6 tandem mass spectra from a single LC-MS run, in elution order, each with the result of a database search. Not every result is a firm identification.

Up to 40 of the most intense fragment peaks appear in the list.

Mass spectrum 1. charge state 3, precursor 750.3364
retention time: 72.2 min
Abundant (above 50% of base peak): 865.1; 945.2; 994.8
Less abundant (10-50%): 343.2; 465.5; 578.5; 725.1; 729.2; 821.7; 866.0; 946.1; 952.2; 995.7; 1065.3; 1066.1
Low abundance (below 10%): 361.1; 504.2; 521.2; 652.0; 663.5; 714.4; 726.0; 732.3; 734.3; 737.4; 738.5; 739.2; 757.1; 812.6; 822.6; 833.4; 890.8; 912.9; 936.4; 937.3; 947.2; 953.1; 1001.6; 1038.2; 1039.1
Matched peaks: 504.2 -> y4; 465.5 -> y8++; 578.5 -> y10++ +PE; 757.1 -> y13++ +PIM(ox); 821.7 -> y14++ +E; 865.1 -> y15++ +S; 945.2 -> y16++ +C(cam); 994.8 -> y17++ +V; 663.5 -> y17+++; 361.1 -> b3 +C(pam)SV; 521.2 -> b4 +C(cam); 737.4 -> b6 +SE; 343.2 -> b3-H2O; 652.0 -> y11++ or b11-H2O++
Top candidate: C(pam)SVC(cam)SEPIM(ox)PEPGRDETVR
Assignment confidence: moderate

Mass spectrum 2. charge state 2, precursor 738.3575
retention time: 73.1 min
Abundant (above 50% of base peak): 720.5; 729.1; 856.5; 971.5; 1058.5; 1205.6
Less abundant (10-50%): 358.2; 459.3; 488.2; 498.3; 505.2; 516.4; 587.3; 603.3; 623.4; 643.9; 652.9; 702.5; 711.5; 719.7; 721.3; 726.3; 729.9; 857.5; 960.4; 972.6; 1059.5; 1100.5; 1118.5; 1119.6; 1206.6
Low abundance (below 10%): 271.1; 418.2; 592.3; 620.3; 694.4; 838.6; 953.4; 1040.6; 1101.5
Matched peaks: 358.2 -> y3 +PNK; 459.3 -> y4 +T; 516.4 -> y5 +G; 587.3 -> y6 +A; 856.5 -> y9 +PTA; 971.5 -> y10 +S(fo); 1058.5 -> y11 +S; 1205.6 -> y12 +F; 652.9 -> y13++ +V; 271.1 -> b3 +GNV; 418.2 -> b4 +F; 505.2 -> b5 +S; 620.3 -> b6 +S(fo); 960.4 -> b10; 1118.5 -> b12 +GT; 498.3 -> y5-H2O; 488.2 -> b5-NH3; 603.3 -> b6-NH3; 1100.5 -> b12-H2O; 592.3 -> a6; 729.1 -> prec-H2O++; 857.5 -> y9 M+1; 972.6 -> y10 M+1; 1059.5 -> y11 M+1; 1119.6 -> b12 M+1; 1206.6 -> y12 M+1
Top candidate: GNVFSS(fo)PTAAGTPNK
Assignment confidence: strong
Modifications: formylation on S6
Molecular formula: C63H98N18O23
Backbone bonds with an ion: 9 of 14
Residues the ladder does not order: G1-N2, P7-A9, P13-K15

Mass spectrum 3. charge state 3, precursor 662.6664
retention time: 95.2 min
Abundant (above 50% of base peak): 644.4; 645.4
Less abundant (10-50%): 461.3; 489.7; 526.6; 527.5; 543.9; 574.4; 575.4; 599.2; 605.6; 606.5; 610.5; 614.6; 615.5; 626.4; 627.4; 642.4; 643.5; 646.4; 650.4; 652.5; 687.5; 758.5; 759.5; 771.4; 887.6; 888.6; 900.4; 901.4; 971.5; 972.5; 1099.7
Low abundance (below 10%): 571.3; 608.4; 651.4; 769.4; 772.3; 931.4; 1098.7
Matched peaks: 461.3 -> y4; 574.4 -> y5 +L; 687.5 -> y6 +L; 758.5 -> y7 +A; 887.6 -> y8 +E; 543.9 -> y10++ +AK; 608.4 -> y11++ +E; 571.3 -> b4; 642.4 -> b5 +A; 771.4 -> b6 +E; 900.4 -> b7 +E; 971.5 -> b8 +A; 1099.7 -> b9 +K; 650.4 -> b11++ +EA; 575.4 -> y5 M+1; 759.5 -> y7 M+1; 888.6 -> y8 M+1; 901.4 -> b7 M+1; 972.5 -> b8 M+1
Top candidate: (fo)-ERQEAEEAKEALLQASR
Assignment confidence: moderate

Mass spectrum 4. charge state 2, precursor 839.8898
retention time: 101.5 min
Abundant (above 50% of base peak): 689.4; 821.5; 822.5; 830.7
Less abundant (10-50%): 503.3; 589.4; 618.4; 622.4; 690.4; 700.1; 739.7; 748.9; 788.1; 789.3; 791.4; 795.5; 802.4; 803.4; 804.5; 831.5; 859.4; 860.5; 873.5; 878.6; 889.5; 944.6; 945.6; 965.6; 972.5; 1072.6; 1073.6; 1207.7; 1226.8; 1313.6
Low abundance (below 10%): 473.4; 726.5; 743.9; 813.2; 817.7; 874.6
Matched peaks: 503.3 -> y4; 618.4 -> y5 +D; 689.4 -> y6 +A; 802.4 -> y7 +I; 873.5 -> y8 +A; 859.4 -> b8-H2O; 972.5 -> b9-H2O; 830.7 -> prec-H2O++; 690.4 -> y6 M+1; 803.4 -> y7 M+1; 874.6 -> y8 M+1
Top candidate: QC(cam)SSLQ(deam)TAIADAEQR
Assignment confidence: weak
Other contenders: Q(deam)C(cam)SSLQTAIADAEQR, very weak

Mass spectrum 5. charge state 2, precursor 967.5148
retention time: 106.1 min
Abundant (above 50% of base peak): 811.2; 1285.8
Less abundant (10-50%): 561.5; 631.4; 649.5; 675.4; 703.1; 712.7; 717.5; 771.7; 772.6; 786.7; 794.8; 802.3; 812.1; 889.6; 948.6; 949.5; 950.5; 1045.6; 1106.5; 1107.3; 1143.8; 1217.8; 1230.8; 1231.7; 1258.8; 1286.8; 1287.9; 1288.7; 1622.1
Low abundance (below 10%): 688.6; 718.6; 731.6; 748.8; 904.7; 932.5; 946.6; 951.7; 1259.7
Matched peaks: 717.5 -> y7; 889.6 -> y9 +GD; 1285.8 -> y13; 811.2 -> y16++ +PTH; 649.5 -> b6; 946.6 -> b9 +PEA; 1045.6 -> b10 +V; 1217.8 -> b12 +GD; 1288.7 -> b13 +A; 688.6 -> b14++ +S; 703.1 -> y14-H2O++; 631.4 -> b6-H2O; 1286.8 -> y13 M+1
Top candidate: VS(fo)VPTHPEAVGDASLTVVK
Assignment confidence: very weak
Other contenders: (fo)-VSVPTHPEAVGDASLTVVK, very weak

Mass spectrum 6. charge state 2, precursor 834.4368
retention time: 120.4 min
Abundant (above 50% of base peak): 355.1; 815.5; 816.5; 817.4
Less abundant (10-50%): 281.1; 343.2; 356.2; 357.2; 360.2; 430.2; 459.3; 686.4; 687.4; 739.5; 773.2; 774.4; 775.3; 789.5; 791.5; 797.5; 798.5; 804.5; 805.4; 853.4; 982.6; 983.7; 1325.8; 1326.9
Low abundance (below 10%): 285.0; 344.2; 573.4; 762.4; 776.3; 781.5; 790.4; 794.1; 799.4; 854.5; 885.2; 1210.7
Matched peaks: 343.2 -> y3 +PVK; 739.5 -> y7; 982.6 -> y9 +EN; 360.2 -> b3 +(fo)-TVM; 459.3 -> b4 +V; 573.4 -> b5 +N; 686.4 -> b6 +I; 815.5 -> b7 +E; 1325.8 -> b12; 797.5 -> b7-H2O; 798.5 -> b7-NH3; 799.4 -> b7-NH3 M+1; 983.7 -> y9 M+1; 1326.9 -> b12 M+1
Top candidate: (fo)-TVMVNIENPEGIPVK
Assignment confidence: strong
Modifications: formylation on the N-terminus
Molecular formula: C73H122N18O24S
Backbone bonds with an ion: 7 of 14
Residues the ladder does not order: T1-M3, P9-I12, P13-K15

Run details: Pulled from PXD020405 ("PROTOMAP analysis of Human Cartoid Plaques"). Species sampled: Homo sapiens. 100 µg protein extract separated on 10% SDS-PAGE; each lane cut into 22 bands, in-gel trypsin digestion; label-free LC-MS/MS on LTQ or LTQ Orbitrap Velos. Recorded for this sample: material: carotid atherosclerotic plaque tissue; clinical group: carotid atherosclerosis; method: SDS-PAGE in-gel tryptic digest, label-free LC-MS/MS; fraction: gel band 7. Peptides were generated by digestion with trypsin. These are CID spectra. Fragments were measured at unit resolution, so match them within 0.5 m/z.